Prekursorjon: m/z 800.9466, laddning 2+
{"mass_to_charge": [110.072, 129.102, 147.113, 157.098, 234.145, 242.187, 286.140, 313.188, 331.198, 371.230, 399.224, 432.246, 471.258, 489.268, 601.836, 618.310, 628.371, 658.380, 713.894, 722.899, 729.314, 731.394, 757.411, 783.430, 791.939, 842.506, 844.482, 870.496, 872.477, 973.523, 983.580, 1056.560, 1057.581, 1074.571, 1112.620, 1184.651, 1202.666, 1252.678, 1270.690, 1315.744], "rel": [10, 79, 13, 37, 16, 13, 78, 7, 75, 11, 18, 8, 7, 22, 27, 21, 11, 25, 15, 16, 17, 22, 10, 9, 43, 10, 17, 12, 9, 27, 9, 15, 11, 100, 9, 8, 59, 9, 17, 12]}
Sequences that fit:
#1 GVEIKTEILEGTPSK - 99%
Modifications: none
Theoretical neutral mass: 1599.8720 Da
Precursor error: +4.2 ppm
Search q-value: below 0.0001
Measured neutral mass: 1599.879 Da
Peaks accounted for:
ion	m/z
a2	129.10
y1	147.11
b2	157.10
y2	234.15
int(IK)	242.19
b3	286.14
y3-H2O	313.19
y3	331.20
a4	371.23
b4	399.22
y4	432.25
y5-H2O	471.26
y5	489.27
y11++	601.84
y6	618.31
b6	628.37
y12++	658.38
y13-H2O++	713.89
y13++	722.90
y7	731.39
b7	757.41
precursor-H2O++	791.94
a8	842.51
y8	844.48
b8	870.50
y9	973.52
b9	983.58
y10-H2O	1056.56
y10	1074.57
b10	1112.62
y11-H2O	1184.65
y11	1202.67
b12-H2O	1252.68
b12	1270.69
y12	1315.74

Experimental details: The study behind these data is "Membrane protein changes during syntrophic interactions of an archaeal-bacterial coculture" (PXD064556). The study covers Nitratidesulfovibrio vulgaris str. Hildenborough and Methanococcus maripaludis S2. The sample: treatment: monoculture; material: whole cells; medium: CCMA medium, anaerobic, 37 °C; time: stationary phase. The protease used was trypsin. Fragmentation was carried out by HCD, with Orbitrap Exploris 480 as the instrument.